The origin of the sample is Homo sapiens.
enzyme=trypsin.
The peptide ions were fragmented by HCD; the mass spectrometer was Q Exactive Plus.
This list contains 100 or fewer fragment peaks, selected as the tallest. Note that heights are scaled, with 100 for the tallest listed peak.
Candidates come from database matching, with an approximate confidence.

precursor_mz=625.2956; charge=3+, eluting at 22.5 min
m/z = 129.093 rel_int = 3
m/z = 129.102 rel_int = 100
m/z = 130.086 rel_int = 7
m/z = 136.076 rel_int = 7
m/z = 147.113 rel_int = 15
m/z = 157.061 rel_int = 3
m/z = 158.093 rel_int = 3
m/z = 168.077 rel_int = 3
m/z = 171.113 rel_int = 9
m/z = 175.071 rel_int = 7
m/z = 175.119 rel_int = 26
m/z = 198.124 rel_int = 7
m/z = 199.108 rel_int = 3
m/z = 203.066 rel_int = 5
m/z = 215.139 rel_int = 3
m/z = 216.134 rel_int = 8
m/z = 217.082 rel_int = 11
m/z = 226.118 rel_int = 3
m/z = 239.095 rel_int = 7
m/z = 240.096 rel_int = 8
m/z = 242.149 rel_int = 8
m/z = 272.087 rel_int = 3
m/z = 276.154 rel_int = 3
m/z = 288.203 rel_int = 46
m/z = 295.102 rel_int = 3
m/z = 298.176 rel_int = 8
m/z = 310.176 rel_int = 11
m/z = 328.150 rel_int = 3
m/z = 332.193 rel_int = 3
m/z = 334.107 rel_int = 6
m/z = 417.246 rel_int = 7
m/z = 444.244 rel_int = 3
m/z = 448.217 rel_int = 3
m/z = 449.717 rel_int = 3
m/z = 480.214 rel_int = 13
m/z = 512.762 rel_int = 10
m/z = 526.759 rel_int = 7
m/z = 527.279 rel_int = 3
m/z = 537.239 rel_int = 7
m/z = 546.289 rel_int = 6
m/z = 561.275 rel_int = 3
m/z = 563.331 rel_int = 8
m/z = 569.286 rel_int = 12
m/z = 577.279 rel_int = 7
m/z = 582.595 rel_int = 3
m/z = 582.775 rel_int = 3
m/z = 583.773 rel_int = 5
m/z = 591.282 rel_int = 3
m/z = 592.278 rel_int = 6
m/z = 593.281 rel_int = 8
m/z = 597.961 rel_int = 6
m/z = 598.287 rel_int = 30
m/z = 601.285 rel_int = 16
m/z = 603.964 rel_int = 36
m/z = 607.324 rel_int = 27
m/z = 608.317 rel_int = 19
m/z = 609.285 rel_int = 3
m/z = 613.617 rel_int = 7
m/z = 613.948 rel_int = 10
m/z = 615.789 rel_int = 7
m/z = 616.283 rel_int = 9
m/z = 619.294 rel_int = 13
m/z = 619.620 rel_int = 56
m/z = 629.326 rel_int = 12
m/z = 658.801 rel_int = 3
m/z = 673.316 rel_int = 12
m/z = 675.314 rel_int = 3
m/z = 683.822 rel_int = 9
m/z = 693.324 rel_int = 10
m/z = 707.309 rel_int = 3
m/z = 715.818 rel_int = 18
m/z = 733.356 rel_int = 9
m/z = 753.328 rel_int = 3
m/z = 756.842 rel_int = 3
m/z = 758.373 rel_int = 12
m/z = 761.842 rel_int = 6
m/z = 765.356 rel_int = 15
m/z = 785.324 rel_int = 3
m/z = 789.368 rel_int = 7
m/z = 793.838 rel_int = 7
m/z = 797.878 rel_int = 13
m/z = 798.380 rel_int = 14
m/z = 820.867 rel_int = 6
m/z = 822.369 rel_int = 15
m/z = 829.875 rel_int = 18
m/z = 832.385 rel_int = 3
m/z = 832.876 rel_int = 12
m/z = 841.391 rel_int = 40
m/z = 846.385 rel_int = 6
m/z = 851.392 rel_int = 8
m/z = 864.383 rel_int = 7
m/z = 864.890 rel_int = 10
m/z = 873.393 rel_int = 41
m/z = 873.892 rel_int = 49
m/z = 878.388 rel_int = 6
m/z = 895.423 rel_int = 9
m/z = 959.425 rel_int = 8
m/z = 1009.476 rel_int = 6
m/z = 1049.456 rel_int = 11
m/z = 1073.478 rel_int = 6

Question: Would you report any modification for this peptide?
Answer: Yes. Present: oxidation on M11.

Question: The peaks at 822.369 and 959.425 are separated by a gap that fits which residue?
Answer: For a gap of 137.056, the match is histidine (H), with residue mass 137.059.

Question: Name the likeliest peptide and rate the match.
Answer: KSEVNDKNHEM[Oxidation]EEIR
Conf.: 99%
Alternative assignments: none

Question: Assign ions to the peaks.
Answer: 158.093 = y1-NH3; 175.119 = y1; 198.124 = b2-H2O; 199.108 = b2-NH3; 216.134 = b2; 217.082 = int(SE); 288.203 = y2; 328.150 = b3-NH3; 417.246 = y3; 444.244 = b4; 448.217 = y7-CH4SO²⁺; 449.717 = b8-NH3²⁺; 480.214 = y7²⁺; 526.759 = b9²⁺; 537.239 = y8²⁺; 546.289 = y4; 569.286 = y9-CH4SO²⁺; 582.595 = y14³⁺; 591.282 = b10²⁺; 592.278 = y9-H2O²⁺; 601.285 = y9²⁺; 603.964 = prec-CH4SO³⁺; 619.294 = prec-H2O³⁺; 619.620 = prec-NH3³⁺; 629.326 = y5-CH4SO; 658.801 = y10²⁺; 673.316 = b6; 675.314 = y5-H2O; 683.822 = y11-CH4SO²⁺; 693.324 = y5; 707.309 = y11-NH3²⁺; 715.818 = y11²⁺; 733.356 = y12-CH4SO²⁺; 756.842 = y12-NH3²⁺; 758.373 = y6-CH4SO; 765.356 = y12²⁺; 785.324 = b13-NH3²⁺; 793.838 = b13²⁺; 797.878 = y13-CH4SO²⁺; 798.380 = y13-CH4SO²⁺ isotope; 820.867 = y13-H2O²⁺; 822.369 = y6; 829.875 = y13²⁺; 841.391 = y14-CH4SO²⁺; 864.383 = y14-H2O²⁺; 864.890 = y14-H2O²⁺ isotope; 873.393 = y14²⁺; 873.892 = y14²⁺ isotope; 895.423 = y7-CH4SO; 959.425 = y7; 1009.476 = y8-CH4SO; 1073.478 = y8